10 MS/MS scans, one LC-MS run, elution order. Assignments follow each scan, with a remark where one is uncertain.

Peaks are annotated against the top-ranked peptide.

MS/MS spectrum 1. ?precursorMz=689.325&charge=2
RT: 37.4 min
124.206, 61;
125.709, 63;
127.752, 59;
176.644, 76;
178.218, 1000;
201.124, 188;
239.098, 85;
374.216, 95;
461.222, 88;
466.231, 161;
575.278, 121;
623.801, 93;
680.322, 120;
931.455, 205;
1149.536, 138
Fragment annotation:
- y3 +AQR, 374.216
- y7, 931.455
- y7++, 466.231
- y9 +SM, 1149.536
- y9++, 575.278
- a2, 201.124
- precursor-H2O++, 680.322
- internal-SMK(gg), 461.222
Best hit: EVSMK(gg)AEDAQR
Probability: 90%
Chemical formula: C54H92N18O22S; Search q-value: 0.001

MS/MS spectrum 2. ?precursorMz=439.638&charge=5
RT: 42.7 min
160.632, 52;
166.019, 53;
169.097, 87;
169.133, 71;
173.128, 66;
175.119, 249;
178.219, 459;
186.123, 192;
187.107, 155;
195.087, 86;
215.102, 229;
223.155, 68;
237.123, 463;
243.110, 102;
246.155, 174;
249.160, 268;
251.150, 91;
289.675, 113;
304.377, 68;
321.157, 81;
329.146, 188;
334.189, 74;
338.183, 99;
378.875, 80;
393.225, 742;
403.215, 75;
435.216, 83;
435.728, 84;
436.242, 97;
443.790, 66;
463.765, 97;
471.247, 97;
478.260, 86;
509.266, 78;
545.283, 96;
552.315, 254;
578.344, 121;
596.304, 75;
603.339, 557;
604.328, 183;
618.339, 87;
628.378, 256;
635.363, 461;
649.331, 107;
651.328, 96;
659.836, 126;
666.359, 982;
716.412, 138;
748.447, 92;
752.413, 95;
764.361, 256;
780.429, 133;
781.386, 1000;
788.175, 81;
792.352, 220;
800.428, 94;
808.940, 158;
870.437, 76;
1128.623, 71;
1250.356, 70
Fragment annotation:
- y1 +R, 175.119
- y2 +A, 246.155
- y3 +F, 393.225
- y4 +K(gg), 635.363
- y5 +L, 748.447
- y13++, 808.940
- b13++, 659.836
- y4-NH3, 618.339
- y13-NH3++, 800.428
- b13-NH3++, 651.328
- internal-PVH, 334.189
- internal-PVHH, 471.247
Best hit: GATYGKPVHHGVNQLK(gg)FAR
Probability: 90%
Chemical formula: C98H152N32O26; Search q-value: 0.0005

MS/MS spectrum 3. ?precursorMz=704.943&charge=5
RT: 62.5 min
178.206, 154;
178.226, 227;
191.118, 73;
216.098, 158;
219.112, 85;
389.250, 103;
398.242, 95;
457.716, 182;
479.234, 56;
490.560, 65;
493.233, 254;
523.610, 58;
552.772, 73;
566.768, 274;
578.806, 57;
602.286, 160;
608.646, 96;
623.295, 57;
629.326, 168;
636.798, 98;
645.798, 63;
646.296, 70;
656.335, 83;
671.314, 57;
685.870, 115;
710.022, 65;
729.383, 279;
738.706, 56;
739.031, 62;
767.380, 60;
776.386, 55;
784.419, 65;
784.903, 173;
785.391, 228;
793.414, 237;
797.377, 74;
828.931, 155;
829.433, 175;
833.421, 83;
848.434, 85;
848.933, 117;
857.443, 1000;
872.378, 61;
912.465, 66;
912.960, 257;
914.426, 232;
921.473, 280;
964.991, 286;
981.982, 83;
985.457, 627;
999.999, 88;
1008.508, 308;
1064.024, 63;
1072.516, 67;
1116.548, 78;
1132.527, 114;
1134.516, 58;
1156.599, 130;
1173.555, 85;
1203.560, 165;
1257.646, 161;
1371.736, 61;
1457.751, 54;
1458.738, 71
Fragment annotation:
- y2 +KK(gg), 389.250
- y8, 1156.599
- y8++, 578.806
- y9 +T, 1257.646
- y9++, 629.326
- y10++ +L, 685.870
- y11 +S, 1457.751
- y11++, 729.383
- y12++ +Q, 793.414
- y13++ +A, 828.931
- y14++ +G, 857.443
- y15++ +Q, 921.473
- y16++ +S, 964.991
- y17++ +S, 1008.508
- b5, 656.335
- b7 +EE, 914.426
- b7++, 457.716
- b8 +A, 985.457
- b8++, 493.233
- b9 +F, 1132.527
- b9++, 566.768
- b10 +A, 1203.560
- b10++, 602.286
- b11++ +S, 645.798
- y5-H2O, 776.386
- y12-H2O++, 784.419
- y12-NH3++, 784.903
- y14-H2O++, 848.434
- y14-NH3++, 848.933
- y15-H2O++, 912.465
- y15-NH3++, 912.960
- y17-NH3++, 999.999
- y18-NH3++, 1064.024
- b3-NH3++, 191.118
- b11-H2O++, 636.798
- internal-SQ, 216.098
- internal-AF, 219.112
- b11++ isotope, 646.296
- y13++ isotope, 829.433
Best hit: LQREEEEAFASSQSSQGAQSLTFSKFEEKK(gg)
Probability: 98%
Chemical formula: C150H234N42O56

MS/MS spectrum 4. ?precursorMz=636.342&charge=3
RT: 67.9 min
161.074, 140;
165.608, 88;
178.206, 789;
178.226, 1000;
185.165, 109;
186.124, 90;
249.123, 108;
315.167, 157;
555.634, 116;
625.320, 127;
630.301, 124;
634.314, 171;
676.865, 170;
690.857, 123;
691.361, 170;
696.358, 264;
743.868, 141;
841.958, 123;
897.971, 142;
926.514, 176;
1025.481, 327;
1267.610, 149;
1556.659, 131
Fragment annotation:
- y5, 625.320
- y6 +A, 696.358
- y9 +DDV, 1025.481
- y10 +K(gg), 1267.610
- y10++, 634.314
- y11++ +I, 690.857
- b3 +ISN, 315.167
- b12-NH3++, 676.865
- y11++ isotope, 691.361
Best hit: ISNIVIK(gg)DDVASEVYK
Probability: 90%
Chemical formula: C84H139N21O29; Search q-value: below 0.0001

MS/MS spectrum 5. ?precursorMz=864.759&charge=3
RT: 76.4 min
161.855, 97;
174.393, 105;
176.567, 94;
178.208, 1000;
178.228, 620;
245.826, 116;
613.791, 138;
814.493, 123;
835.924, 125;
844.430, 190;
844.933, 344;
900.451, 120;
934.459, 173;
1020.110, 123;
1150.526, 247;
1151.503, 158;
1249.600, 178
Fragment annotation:
- y8, 934.459
- y10 +TD, 1150.526
- y11 +V, 1249.600
- y14++ +PK(gg)V, 844.430
- y14-NH3++, 835.924
- y15-NH3++, 900.451
- b10-H2O++, 613.791
- y14++ isotope, 844.933
Best hit: GVFNVQMEPK(gg)VVTDTDETELAR
Probability: 60%

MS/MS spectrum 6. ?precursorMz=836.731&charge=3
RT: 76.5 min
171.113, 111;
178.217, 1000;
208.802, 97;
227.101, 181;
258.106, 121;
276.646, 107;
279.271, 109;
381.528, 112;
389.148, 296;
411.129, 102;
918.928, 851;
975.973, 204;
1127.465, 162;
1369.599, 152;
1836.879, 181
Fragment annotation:
- y9, 1127.465
- y10 +K(gg), 1369.599
- y14++, 918.928
- b2 +AV, 171.113
- internal-MEQ, 389.148
Best hit: AVMEQIPEIQK(gg)DSLDQFDC(cam)K
Probability: 60%

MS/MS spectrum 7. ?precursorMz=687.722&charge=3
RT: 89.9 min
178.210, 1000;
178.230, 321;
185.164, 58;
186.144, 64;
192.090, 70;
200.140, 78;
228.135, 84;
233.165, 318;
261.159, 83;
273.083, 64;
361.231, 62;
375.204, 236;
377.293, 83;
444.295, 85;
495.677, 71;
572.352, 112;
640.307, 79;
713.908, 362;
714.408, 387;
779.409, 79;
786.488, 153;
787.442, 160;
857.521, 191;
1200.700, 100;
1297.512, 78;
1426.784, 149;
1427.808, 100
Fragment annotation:
- y4, 444.295
- y5 +Q, 572.352
- y7 +TI, 786.488
- y8 +A, 857.521
- y10 +TK(gg), 1200.700
- y12 +PE, 1426.784
- y12++, 713.908
- y13++ +F, 787.442
- b2 +FI, 261.159
- b3 +N, 375.204
- b6-H2O, 714.408
- a2, 233.165
- internal-IN-CO, 200.140
- internal-IN, 228.135
Best hit: FINLFPETK(gg)ATIQGVLR
Probability: 99%
Chemical formula: C95H153N25O26; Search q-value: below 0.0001

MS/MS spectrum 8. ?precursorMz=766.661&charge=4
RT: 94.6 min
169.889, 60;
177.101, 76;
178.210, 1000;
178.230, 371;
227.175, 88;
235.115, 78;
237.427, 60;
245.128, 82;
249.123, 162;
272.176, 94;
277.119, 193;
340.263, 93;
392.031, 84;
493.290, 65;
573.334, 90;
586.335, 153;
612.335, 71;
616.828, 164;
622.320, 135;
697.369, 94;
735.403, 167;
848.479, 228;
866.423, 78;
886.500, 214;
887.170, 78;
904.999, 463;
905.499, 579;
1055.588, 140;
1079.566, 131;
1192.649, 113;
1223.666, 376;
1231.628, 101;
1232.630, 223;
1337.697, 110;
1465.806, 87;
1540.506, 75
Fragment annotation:
- y9, 1055.588
- y11 +PA, 1223.666
- y11++, 612.335
- y12 +K(gg), 1465.806
- y15++ +PFV, 904.999
- b2 +EF, 277.119
- a2, 249.123
- internal-PFVK(gg), 586.335
- internal-PPGLQE, 622.320
- y15++ isotope, 905.499
Best hit: EFMPPGLQELIPFVK(gg)PAPIEQEPSKK
Probability: 60%

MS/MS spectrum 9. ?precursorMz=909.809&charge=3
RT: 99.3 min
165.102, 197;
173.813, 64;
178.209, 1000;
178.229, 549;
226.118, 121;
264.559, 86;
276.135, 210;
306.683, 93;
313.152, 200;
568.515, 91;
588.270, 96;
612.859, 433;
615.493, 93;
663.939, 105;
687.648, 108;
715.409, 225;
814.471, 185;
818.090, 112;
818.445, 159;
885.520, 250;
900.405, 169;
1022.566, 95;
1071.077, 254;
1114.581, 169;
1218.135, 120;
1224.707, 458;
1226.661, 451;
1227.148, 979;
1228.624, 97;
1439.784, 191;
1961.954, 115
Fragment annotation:
- y6, 715.409
- y7 +V, 814.471
- y8 +A, 885.520
- y10 +PK(gg), 1224.707
- y10++, 612.859
- y12 +TN, 1439.784
- y21++, 1226.661
- b2 +FQ, 276.135
- b5 +PQS, 588.270
- y21-NH3++, 1218.135
- internal-PQS, 313.152
Best hit: FQPQSPDFLDITNPK(gg)AVLENALR
Probability: 90%
Chemical formula: C122H191N33O38; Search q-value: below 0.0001

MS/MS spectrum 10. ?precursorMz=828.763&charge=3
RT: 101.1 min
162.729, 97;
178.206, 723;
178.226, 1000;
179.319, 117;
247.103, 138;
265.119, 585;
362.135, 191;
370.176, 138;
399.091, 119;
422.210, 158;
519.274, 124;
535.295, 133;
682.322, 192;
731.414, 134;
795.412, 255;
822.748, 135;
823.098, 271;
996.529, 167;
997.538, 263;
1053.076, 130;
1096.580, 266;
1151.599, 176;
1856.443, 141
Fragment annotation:
- y4, 422.210
- y5 +L, 535.295
- y6 +M(ox), 682.322
- y7 +L, 795.412
- y8++ +K(gg), 519.274
- y9 +N, 1151.599
- y16++, 996.529
- y17++ +L, 1053.076
- y18++ +S, 1096.580
- y7-CH4SO, 731.414
- b3-H2O, 362.135
- a2, 265.119
- precursor-H2O+++, 822.748
- precursor-NH3+++, 823.098
Best hit: EYSLEEVKELLNK(gg)LM(ox)LMSGK
Probability: 85%
Chemical formula: C108H182N26O36S2; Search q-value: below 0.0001

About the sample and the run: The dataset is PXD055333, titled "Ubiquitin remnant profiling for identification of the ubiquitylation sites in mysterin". Species sampled: Homo sapiens. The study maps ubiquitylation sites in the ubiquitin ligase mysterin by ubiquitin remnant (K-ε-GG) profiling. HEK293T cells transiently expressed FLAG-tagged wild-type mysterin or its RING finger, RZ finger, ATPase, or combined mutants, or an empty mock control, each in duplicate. The sample: strain: HEK293T; material: cells; genotype: mysterin RZ finger mutant (H4509A) overexpression; extract: K-ε-GG ubiquitin remnant peptide enrichment. Enzyme used for proteolysis: trypsin. Fragmentation was carried out by HCD, with Orbitrap Fusion Lumos as the instrument.